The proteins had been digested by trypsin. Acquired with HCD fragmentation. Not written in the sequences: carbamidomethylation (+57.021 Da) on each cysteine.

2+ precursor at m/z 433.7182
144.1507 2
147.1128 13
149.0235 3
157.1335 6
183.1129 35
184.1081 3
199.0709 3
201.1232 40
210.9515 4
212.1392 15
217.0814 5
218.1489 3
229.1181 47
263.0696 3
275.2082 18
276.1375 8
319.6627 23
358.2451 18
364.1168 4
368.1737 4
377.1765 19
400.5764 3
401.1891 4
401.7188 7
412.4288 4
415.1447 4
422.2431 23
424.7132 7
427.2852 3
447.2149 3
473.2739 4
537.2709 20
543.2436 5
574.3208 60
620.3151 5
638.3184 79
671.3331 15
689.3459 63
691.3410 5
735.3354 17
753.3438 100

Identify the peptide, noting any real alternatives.
1. LDTDM[+15.9949]KK | 99%

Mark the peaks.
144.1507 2 ?
147.1128 13 y1
149.0235 3 ?
157.1335 6 ?
183.1129 35 ?
184.1081 3 ?
199.0709 3 internal DT-H2O
201.1232 40 a2
210.9515 4 ?
212.1392 15 ?
217.0814 5 internal DT
218.1489 3 ?
229.1181 47 b2
263.0696 3 internal DM[+15.9949]
275.2082 18 y2
276.1375 8 internal M[+15.9949]K
319.6627 23 y5^2+
358.2451 18 y3-CH4SO
364.1168 4 internal TDM[+15.9949]
368.1737 4 y6-H2O^2+
377.1765 19 y6^2+
400.5764 3 ?
401.1891 4 ?
401.7188 7 precursor-CH4SO^2+
412.4288 4 ?
415.1447 4 ?
422.2431 23 y3
424.7132 7 precursor-H2O^2+
427.2852 3 ?
447.2149 3 ?
473.2739 4 y4-CH4SO
537.2709 20 y4
543.2436 5 ?
574.3208 60 y5-CH4SO
620.3151 5 ?
638.3184 79 y5
671.3331 15 ?
689.3459 63 y6-CH4SO
691.3410 5 ?
735.3354 17 y6-H2O
753.3438 100 y6

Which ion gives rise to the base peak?
The signal at m/z 753.3438 corresponds to y6, namely the last 6 residues (DTDMKK), charge 1+.